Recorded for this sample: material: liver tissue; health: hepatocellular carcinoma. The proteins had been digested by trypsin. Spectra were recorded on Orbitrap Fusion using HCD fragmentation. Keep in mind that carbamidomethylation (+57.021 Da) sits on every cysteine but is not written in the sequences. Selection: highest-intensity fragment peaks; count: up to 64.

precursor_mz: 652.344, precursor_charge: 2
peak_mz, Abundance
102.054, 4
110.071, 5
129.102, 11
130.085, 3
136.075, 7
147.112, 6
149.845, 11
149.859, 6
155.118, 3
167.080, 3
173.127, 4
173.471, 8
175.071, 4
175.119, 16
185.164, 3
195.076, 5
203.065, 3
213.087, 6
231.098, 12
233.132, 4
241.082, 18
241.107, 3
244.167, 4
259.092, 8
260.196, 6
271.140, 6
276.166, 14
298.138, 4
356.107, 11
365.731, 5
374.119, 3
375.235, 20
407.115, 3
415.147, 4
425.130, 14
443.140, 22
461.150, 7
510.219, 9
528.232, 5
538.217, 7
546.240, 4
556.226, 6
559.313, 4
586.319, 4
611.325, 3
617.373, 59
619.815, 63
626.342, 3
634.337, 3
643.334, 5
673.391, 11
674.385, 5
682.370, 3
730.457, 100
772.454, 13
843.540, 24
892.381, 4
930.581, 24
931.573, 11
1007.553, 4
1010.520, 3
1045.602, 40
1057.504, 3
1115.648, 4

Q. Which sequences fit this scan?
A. EEDSIIK[GG]VTR - near certain

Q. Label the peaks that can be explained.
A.
m/z 102.054: a1
m/z 175.071: internal DS-CO
m/z 175.119: y1
m/z 203.065: internal DS
m/z 231.098: a2
m/z 241.082: b2-H2O
m/z 259.092: b2
m/z 276.166: y2
m/z 356.107: b3-H2O
m/z 365.731: y5^2+
m/z 374.119: b3
m/z 375.235: y3
m/z 443.140: b4-H2O
m/z 461.150: b4
m/z 556.226: b5-H2O
m/z 617.373: y4
m/z 643.334: parent-H2O^2+
m/z 730.457: y5
m/z 843.540: y6
m/z 930.581: y7
m/z 1010.520: b8-H2O
m/z 1045.602: y8

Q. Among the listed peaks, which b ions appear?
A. b2, b3 and b4.

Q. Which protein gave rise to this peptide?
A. Solute carrier family 22, member 30 (Slc22a30, Q96LX3), residues 542 to 551 (not unique: other genes encoding it, 1).